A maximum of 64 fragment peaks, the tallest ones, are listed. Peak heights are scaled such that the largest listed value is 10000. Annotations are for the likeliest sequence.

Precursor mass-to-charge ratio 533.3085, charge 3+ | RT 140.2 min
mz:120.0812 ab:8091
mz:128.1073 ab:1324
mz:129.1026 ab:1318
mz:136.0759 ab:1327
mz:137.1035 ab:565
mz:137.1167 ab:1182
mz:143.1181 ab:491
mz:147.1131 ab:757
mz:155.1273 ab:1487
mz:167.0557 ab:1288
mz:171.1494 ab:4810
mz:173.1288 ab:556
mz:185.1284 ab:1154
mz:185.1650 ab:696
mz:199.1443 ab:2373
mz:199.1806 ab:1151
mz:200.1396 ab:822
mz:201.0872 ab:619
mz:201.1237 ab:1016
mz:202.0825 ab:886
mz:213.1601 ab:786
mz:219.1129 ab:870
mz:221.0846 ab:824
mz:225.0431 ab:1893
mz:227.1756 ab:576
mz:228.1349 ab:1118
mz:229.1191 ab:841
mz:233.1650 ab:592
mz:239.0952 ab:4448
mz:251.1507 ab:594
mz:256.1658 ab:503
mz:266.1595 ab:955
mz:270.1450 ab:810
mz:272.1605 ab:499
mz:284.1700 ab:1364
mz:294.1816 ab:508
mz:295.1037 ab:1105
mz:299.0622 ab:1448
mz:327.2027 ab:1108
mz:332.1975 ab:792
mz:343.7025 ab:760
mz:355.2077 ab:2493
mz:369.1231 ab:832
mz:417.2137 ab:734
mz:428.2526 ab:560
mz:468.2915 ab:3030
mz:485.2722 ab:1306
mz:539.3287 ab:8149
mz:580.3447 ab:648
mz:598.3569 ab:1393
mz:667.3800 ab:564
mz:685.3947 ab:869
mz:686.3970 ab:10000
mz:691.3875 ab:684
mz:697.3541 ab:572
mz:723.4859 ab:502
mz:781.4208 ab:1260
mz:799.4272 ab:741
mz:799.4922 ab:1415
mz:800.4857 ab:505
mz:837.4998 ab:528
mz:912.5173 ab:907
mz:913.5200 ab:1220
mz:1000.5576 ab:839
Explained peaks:
120.0812 F immonium
137.1167 y(1)-18
155.1273 y(1)
171.1494 a(2)
173.1288 int LS-28
185.1284 int AL
199.1443 b(2)
200.1396 int VQ-28
201.0872 int AE
201.1237 int LS
202.0825 int SN
219.1129 int FA
228.1349 int VQ
256.1658 int ALA
266.1595 y(2)-18
272.1605 int TGL
284.1700 y(2)
327.2027 b(3)
332.1975 int LFA
343.7025 y(6)^2
355.2077 y(3)
428.2526 b(4)
468.2915 y(4)
485.2722 b(5)
539.3287 y(5)
580.3447 b(6)-18
598.3569 b(6)
667.3800 b(7)-18
685.3947 b(7)
686.3970 y(6)
691.3875 y(13)-18^2
781.4208 b(8)-18
799.4272 b(8)
912.5173 b(9)
913.5200 y(8)
1000.5576 y(9)
Suggested sequence: VVQTGLSNLFALAEK[Label:13C(6)15N(2)]
Certainty: confident
Other candidates: -
Modifications: a heavy SILAC label on K15; Theoretical neutral mass: 1596.8967 Da; Precursor error: +4.4 ppm; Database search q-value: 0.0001; Protein: Importin subunit alpha (Pen, P52295); Position in protein: 429-443; Species: Drosophila melanogaster; Residues whose order the peaks leave open: none

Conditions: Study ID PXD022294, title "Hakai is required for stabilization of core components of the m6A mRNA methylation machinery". Origin (species): Drosophila melanogaster. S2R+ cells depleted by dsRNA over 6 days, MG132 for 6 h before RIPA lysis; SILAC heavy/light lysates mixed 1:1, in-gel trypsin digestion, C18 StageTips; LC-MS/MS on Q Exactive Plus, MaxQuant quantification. Experimental condition: strain: S2R+; material: cells; silac mix: Hakai knockdown (heavy) vs lacZ control knockdown (light), forward. The protein sample was treated with trypsin for digestion. These are HCD spectra acquired on Q Exactive Plus.